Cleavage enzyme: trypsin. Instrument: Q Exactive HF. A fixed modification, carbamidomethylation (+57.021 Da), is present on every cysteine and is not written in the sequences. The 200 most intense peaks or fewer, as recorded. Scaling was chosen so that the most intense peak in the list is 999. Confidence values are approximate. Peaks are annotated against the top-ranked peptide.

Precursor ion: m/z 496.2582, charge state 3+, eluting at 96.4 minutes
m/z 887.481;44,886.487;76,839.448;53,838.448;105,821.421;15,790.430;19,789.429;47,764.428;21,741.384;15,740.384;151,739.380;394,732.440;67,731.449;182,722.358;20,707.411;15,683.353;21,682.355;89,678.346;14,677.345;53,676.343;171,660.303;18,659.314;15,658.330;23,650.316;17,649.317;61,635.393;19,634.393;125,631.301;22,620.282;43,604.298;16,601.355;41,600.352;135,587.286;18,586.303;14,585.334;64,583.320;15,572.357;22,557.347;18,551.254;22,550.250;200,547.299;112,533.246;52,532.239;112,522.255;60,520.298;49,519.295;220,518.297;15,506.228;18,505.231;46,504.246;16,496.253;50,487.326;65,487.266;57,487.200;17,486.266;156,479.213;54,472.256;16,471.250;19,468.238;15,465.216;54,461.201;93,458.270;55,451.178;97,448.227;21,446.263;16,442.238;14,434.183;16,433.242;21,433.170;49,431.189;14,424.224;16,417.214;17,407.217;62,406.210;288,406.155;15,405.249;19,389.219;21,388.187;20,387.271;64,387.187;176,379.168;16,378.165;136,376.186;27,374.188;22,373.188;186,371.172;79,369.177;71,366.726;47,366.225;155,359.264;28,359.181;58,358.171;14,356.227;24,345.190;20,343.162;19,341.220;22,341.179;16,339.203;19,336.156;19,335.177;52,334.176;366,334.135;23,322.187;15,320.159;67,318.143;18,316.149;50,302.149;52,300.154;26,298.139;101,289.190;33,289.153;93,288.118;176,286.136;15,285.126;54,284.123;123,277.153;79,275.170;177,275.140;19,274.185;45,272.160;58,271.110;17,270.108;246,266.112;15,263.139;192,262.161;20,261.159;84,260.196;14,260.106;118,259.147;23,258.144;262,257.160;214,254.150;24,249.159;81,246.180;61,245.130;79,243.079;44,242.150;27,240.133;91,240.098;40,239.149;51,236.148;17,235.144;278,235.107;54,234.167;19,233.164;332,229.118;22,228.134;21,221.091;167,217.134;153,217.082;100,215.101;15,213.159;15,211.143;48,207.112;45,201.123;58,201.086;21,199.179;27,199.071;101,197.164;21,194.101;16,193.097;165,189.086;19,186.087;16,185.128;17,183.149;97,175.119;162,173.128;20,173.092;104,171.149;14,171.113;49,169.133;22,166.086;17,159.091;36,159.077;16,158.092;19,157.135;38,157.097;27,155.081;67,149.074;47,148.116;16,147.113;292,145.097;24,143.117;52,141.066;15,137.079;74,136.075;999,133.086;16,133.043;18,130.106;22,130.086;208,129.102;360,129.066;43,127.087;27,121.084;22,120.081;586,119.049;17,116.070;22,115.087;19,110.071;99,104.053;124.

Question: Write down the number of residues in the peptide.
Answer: The peptide is 13 residues long.

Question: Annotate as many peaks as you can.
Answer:
* 147.113 = y1 +K
* 275.170 = y2 +Q
* 406.210 = y3 +M
* 519.295 = y4 +L
* 682.355 = y5 +Y
* 739.380 = y6 +G
* 838.448 = y7 +V
* 263.139 = b2 +YV
* 378.165 = b3 +D
* 479.213 = b4 +T
* 550.250 = b5 +A
* 649.317 = b6 +V
* 129.102 = y1-H2O
* 130.086 = y1-NH3
* 257.160 = y2-H2O
* 258.144 = y2-NH3
* 722.358 = y6-NH3
* 821.421 = y7-NH3
* 604.298 = y11-NH3(2+)
* 245.130 = b2-H2O
* 461.201 = b4-H2O
* 532.239 = b5-H2O
* 235.144 = a2
* 522.255 = a5
* 254.150 = TAV-H2O internal
* 270.108 = DTA-H2O internal
* 272.160 = TAV internal
* 288.118 = DTA internal
* 298.139 = VDT-H2O internal
* 316.149 = VDT internal
* 320.159 = VGY internal
* 334.176 = GYL internal
* 373.188 = LMQ internal
* 387.187 = VDTA internal
* 433.242 = VGYL internal
* 465.216 = GYLM internal
* 104.053 = immonium M
* 136.075 = immonium Y
* 130.106 = y1-H2O M+1
* 137.079 = immonium Y M+1
* 148.116 = y1 M+1
* 236.148 = a2 M+1
* 259.147 = y2-NH3 M+1
* 271.110 = DTA-H2O internal M+1
* 335.177 = GYL internal M+1
* 374.188 = LMQ internal M+1
* 379.168 = b3 M+1
* 388.187 = VDTA internal M+1
* 407.217 = y3 M+1
* 520.298 = y4 M+1
* 533.246 = b5-H2O M+1
* 551.254 = b5 M+1
* 650.316 = b6 M+1
* 683.353 = y5 M+1
* 740.384 = y6 M+1
* 741.384 = y6 M+2
* 839.448 = y7 M+1

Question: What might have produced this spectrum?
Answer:
1. YVDTAVVGYLMQK, 99%
Likely interfering peptide: KLNMLPIECIVR (3+), giving y1 175.119, y2 274.185, b3 356.227, y3 387.271, b4 487.266, y4 547.299, b5 600.352, y5 676.343, y6 789.429